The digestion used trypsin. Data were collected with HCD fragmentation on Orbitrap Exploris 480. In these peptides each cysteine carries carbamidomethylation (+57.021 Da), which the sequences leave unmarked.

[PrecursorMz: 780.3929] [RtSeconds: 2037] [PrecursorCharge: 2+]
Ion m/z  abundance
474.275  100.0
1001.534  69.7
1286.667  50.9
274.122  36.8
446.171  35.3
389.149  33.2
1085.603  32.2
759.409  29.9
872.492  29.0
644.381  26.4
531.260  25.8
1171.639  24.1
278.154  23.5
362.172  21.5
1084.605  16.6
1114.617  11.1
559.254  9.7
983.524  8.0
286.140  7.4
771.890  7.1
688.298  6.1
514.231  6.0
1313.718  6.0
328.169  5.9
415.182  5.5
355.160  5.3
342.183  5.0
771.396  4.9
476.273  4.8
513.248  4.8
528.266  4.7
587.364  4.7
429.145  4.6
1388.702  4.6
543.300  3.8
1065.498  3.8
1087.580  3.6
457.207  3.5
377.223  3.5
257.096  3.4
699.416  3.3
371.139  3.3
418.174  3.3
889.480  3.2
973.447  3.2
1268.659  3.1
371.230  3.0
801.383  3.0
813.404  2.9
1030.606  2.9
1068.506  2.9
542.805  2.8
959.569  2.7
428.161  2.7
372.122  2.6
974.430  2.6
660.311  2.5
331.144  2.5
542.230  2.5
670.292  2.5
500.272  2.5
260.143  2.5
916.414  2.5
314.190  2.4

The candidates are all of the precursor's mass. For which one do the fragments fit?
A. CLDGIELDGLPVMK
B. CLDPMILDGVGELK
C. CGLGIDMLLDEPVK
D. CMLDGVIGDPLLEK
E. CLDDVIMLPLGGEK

Answer: A

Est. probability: 99%
Labelled peaks:
260.143	y2-H2O
274.122	b2
278.154	y2
286.140	internal LDG
328.169	internal PVM
371.139	b3-H2O
377.223	y3
389.149	b3
415.182	internal DGIE
418.174	a4
428.161	b4-H2O
446.171	b4
474.275	y4
531.260	a5
559.254	b5
587.364	y5
644.381	y6
670.292	b6-H2O
688.298	b6
759.409	y7
771.396	precursor-H2O++
801.383	b7
872.492	y8
916.414	b8
983.524	y9-H2O
1001.534	y9
1068.506	b10-H2O
1114.617	y10
1171.639	y11
1268.659	y12-H2O
1286.667	y12